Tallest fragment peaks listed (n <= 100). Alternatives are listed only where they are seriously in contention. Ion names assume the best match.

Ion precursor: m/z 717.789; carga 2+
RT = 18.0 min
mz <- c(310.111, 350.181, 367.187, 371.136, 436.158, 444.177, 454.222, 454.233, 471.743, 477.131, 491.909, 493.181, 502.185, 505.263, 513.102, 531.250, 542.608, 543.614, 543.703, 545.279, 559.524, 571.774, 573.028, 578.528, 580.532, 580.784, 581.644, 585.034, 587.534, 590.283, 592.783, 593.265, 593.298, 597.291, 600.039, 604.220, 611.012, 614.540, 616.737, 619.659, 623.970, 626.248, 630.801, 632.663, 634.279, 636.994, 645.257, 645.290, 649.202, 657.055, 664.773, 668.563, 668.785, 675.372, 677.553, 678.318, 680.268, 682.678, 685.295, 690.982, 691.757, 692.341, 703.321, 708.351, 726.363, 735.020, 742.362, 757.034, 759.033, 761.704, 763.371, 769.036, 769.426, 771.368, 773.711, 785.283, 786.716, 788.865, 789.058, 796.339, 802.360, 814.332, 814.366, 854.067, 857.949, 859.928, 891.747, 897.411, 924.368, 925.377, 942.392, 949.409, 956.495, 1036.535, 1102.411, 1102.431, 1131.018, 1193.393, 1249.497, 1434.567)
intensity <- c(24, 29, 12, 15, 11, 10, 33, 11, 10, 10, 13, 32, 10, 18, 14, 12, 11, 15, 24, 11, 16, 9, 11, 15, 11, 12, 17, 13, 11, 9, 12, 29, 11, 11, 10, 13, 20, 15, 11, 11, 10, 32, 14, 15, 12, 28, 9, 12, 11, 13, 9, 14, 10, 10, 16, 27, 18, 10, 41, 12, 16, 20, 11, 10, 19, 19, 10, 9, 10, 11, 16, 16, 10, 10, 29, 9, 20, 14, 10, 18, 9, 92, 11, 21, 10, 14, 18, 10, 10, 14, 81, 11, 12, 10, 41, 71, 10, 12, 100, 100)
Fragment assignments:
454.233: y4
493.181: b4
604.220: b5-NH3
616.737: y10-NH3++
680.268: y11-H2O++
685.295: y6
796.339: y7-H2O
814.332: y7
925.377: y8-NH3
942.392: y8
1102.431: y9
1249.497: y10
1434.567: precursor
Rank 1: GQFC(cam)QEC(cam)ASGYK (0.99)
Protein: Laminin subunit gamma-2 (Lamc2, Q61092) | Taxon: Mus musculus | Precursor neutral mass: 1433.563 Da | Order not fixed by the main ion series: G1-Q2, C7-A8, S9-K12

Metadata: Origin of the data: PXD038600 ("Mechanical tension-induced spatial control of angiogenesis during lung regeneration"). Taxonomy: Mus musculus. Recorded for this sample: strain: C57BL/6; material: lung; extract: extracellular matrix. Enzyme: trypsin. What were the spectra measured on? Q Exactive HF.